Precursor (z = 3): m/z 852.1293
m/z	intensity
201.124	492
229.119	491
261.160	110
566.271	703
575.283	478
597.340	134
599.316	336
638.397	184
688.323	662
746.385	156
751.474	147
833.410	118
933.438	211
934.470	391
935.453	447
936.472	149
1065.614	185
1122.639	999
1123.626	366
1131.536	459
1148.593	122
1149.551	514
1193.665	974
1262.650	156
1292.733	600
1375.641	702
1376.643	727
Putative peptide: KGGQDIFSTQSIVAGNEAIHGALLK
Certainty: very likely, 90%
Mods: none
Intensity explained: 69%
Bonds covered: 11 of 24
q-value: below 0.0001
Taxon: Brucella abortus
Order taken from the database: K1-I6, Q10-S11, N16-A18, H20-K25
Marked peaks: y11 (1122.639), y12 (1193.665), b11-H2O++ (566.271), y13 (1292.733), b11 (1149.551), internal SI (201.124), internal DI (229.119), b11++ (575.283), b11-H2O (1131.536), b9 (934.470), b6 (599.316), y10 (1065.614), y6 (638.397), b12 (1262.650), b7 (746.385), y7 (751.474), y12++ (597.340), b8 (833.410), internal IF (261.160)

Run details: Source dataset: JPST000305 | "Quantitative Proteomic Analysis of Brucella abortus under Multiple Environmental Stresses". Sample source (organism): Brucella abortus. Experimental condition: strain: 104-M; material: cells. Digestion was done with trypsin. The measurements were made on Q Exactive.